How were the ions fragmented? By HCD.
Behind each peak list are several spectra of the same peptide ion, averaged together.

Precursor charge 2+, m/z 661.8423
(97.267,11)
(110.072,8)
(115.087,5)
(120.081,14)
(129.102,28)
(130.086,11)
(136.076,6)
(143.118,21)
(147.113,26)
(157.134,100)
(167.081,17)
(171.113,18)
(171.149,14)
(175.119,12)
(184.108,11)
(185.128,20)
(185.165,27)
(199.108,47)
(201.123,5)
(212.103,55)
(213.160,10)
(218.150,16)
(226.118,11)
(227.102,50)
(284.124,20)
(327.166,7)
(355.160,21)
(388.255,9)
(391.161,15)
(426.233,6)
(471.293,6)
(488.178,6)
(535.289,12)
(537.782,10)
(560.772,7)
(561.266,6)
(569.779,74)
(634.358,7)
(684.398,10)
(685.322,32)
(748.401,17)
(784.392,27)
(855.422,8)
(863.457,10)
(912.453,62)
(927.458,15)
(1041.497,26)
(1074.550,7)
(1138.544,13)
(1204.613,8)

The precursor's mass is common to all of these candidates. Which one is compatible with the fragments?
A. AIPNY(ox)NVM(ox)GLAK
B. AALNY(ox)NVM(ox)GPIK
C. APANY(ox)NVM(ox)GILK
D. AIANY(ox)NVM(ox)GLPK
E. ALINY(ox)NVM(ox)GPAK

A
b and y ion matches: 11 for A, 1 for B, 1 for C, 4 for D and 5 for E.

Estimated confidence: 0.99
Annotation: y1-H2O (129.102) | y1-NH3 (130.086) | Y immonium (136.076) | y1 (147.113) | a2 (157.134) | b2 (185.128) | y2-NH3 (201.123) | y2 (218.150) | y4 (388.255) | int(PNY(ox)) (391.161) | y5-CH4SO (471.293) | y5 (535.289) | y10-CH4SO^2+ (537.782) | y10-NH3^2+ (561.266) | y10^2+ (569.779) | y6 (634.358) | y7-CH4SO (684.398) | y7 (748.401) | y8-CH4SO (863.457) | y8 (927.458) | y9 (1041.497) | y10-CH4SO (1074.550) | y10 (1138.544)